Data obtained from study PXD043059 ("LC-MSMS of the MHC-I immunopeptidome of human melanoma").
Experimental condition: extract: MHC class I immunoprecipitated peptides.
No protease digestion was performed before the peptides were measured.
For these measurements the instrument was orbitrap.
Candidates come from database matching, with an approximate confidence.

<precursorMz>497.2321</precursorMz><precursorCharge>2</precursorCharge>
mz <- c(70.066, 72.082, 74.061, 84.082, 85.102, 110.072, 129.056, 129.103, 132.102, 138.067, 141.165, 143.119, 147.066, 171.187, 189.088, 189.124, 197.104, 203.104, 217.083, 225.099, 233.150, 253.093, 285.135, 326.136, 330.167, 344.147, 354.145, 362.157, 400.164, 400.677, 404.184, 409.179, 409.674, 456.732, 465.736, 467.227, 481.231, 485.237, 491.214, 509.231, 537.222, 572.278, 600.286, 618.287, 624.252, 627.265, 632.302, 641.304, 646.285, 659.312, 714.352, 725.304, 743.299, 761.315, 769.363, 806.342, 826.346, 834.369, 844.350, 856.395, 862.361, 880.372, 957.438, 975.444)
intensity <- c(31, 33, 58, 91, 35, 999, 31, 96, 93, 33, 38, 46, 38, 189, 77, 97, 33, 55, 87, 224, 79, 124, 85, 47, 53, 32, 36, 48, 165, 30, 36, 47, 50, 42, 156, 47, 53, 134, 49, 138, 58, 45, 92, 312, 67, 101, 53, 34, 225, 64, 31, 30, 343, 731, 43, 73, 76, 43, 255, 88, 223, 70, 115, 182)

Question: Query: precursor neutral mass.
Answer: Mass (neutral) 992.450 Da, computed as (m/z − 1.00728) × 2.

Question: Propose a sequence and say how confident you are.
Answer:
#1 HSHFHDTL: 99%

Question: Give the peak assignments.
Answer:
  74.061 T immonium
  110.072 H immonium
  132.102 y1
  189.088 internal DT-CO
  197.104 a2
  217.083 internal DT
  225.099 b2
  233.150 y2
  253.093 internal HD
  285.135 internal HF
  330.167 y3-H2O
  344.147 b3-H2O
  362.157 b3
  400.164 internal FHD
  467.227 y4-H2O
  481.231 a4
  485.237 y4
  491.214 b4-H2O
  509.231 b4
  537.222 internal HFHD
  618.287 a5
  632.302 y5
  646.285 b5
  743.299 b6-H2O
  761.315 b6
  769.363 y6
  834.369 a7
  844.350 b7-H2O
  856.395 y7
  862.361 b7